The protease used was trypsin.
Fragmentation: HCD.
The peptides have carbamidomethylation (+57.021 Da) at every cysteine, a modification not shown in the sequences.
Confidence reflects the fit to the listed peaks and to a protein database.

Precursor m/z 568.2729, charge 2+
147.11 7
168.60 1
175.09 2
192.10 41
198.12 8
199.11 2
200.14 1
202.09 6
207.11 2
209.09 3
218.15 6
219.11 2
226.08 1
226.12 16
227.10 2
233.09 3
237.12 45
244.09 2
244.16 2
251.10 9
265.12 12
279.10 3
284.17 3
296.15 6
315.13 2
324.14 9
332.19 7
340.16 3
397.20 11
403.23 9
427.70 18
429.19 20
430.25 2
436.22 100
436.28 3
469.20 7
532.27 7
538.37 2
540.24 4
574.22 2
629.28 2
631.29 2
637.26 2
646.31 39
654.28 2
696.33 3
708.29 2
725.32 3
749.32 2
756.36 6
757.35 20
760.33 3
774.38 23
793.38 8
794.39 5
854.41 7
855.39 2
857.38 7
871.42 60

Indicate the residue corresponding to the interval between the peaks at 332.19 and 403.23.
A difference of 71.04 is observed; it matches alanine (A), residue mass 71.04.

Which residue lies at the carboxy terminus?
That is lysine (K).

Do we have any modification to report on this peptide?
No modifications to list.

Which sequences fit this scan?
YTPQNEANAK - high, 99%

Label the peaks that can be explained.
147.11: y1, 218.15: y2, 332.19: y3, 403.23: y4, 532.27: y5, 646.31: y6, 774.38: y7, 871.42: y8, 436.22: y8^2+, 265.12: b2, 200.14: y2-H2O, 629.28: y6-NH3, 756.36: y7-H2O, 757.35: y7-NH3, 427.70: y8-NH3^2+, 237.12: a2, 198.12: PQ-CO internal, 199.11: TP internal, 226.08: NE-H2O internal, 226.12: PQ internal, 244.09: NE internal, 315.13: NEA internal, 340.16: PQN internal, 469.20: PQNE internal, 540.24: PQNEA internal, 654.28: PQNEAN internal